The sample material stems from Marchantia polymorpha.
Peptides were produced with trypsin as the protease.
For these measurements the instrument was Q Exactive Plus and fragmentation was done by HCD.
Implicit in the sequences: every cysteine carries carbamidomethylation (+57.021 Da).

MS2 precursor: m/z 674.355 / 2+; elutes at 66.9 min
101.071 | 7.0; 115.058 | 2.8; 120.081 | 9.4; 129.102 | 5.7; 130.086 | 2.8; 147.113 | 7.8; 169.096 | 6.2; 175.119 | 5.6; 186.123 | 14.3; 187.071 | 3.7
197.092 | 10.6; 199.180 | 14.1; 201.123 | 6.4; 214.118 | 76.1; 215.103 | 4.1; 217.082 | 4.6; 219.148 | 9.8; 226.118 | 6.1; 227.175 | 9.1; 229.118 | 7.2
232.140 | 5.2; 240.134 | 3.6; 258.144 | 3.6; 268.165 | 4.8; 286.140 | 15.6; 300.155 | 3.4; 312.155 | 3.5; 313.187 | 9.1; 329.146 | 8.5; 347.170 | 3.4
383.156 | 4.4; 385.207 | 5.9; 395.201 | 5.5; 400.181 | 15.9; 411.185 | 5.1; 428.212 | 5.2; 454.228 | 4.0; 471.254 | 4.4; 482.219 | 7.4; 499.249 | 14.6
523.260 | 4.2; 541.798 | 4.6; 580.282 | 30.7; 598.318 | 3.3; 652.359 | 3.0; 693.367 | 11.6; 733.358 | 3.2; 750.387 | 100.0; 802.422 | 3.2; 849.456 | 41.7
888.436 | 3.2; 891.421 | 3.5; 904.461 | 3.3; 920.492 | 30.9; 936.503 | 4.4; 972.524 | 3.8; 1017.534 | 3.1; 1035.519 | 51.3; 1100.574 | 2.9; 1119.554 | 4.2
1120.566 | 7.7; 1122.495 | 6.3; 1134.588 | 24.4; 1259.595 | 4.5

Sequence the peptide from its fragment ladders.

In neutral form, the 2+ precursor at m/z 674.355 has a mass of 1346.695 Da.

y ions: C-terminus first, starting mass water plus a proton (19.018):
y1 175.119: +156.101 = R
y2 232.140: +57.021 = G
y3 395.201: +163.061 = Y
y4 523.260: +128.059 = Q
y5 580.282: +57.022 = G
y6 693.367: +113.085 = L/I
y7 750.387: +57.020 = G
y8 849.456: +99.069 = V
y9 920.492: +71.036 = A
y10 1035.519: +115.027 = D
y11 1134.588: +99.069 = V
The last y ion falls 213.11 short of MH+, which corresponds to possibly G + R, or N + V

The b series is read from the N-terminus and starts from a proton (1.007):
b2 214.118: +213.111 = possibly G + R, or N + V
b3 313.187: +99.069 = V
b4 428.212: +115.025 = D
b5 499.249: +71.037 = A
b6 598.318: +99.069 = V

Putting the steps together: (213.111 Da)VDAVGLGQYGR. This is not a full sequence. L is written for L/I.

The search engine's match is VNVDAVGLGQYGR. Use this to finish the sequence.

VN weighs 213.111, for the gap of 213.111.
The peptide's calculated mass is 1346.694 Da.

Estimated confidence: very strong, 99%
Annotation: immonium Q (101.071), y1 (175.119), a2 (186.123), internal DA (187.071), b2-NH3 (197.092), b2 (214.118), internal VD (215.103), y2 (232.140), internal VDA (286.140), b3 (313.187), internal NVD (329.146), internal VDAV (385.207), y3 (395.201), internal NVDA (400.181), b4-NH3 (411.185), b4 (428.212), a5 (471.254), b5-NH3 (482.219), b5 (499.249), y4 (523.260), y5 (580.282), b6 (598.318), y6 (693.367), y7-NH3 (733.358), y7 (750.387), y8 (849.456), y9 (920.492), y10 (1035.519), y11 (1134.588)